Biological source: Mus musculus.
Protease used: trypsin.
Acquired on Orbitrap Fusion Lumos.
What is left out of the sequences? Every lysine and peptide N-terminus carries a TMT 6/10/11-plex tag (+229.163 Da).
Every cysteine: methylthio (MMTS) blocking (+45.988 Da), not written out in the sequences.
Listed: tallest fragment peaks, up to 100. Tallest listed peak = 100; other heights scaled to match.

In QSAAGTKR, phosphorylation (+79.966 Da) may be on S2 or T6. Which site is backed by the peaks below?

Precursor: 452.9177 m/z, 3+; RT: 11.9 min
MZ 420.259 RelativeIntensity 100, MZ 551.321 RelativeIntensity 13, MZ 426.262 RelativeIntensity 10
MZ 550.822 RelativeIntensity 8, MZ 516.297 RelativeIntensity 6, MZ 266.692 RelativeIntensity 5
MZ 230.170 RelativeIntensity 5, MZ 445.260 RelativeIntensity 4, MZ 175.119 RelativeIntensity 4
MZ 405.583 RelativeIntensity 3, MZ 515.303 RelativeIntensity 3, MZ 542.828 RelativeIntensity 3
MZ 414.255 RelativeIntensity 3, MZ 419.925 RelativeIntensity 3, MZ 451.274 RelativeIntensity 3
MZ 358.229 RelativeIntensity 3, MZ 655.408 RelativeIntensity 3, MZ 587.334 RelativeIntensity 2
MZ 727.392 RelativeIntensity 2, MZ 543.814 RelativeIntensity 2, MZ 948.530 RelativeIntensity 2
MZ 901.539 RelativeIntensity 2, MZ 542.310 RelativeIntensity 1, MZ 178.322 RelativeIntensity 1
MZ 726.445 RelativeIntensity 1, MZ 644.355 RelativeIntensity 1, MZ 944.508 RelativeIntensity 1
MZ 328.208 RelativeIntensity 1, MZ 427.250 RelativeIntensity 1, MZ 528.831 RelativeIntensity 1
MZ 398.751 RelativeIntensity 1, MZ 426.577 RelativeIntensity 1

Ion evidence (b2 at 445.260, b3 at 516.297 and b4 at 587.334) fits T6, not S2. T6 carries the modification: QSAAGT(+79.97)KR.

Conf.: secure
Peak identities: 175.119 (y1), 230.170 (whole tag), 266.692 (y2 2+), 358.229 (b1), 420.259 (parent-H3PO4 3+), 427.250 (b2-H2O), 445.260 (b2), 451.274 (y7-H3PO4 2+), 516.297 (b3), 542.828 (b7-H3PO4 2+), 587.334 (b4), 644.355 (b5), 727.392 (b6-H3PO4), 901.539 (y7-H3PO4)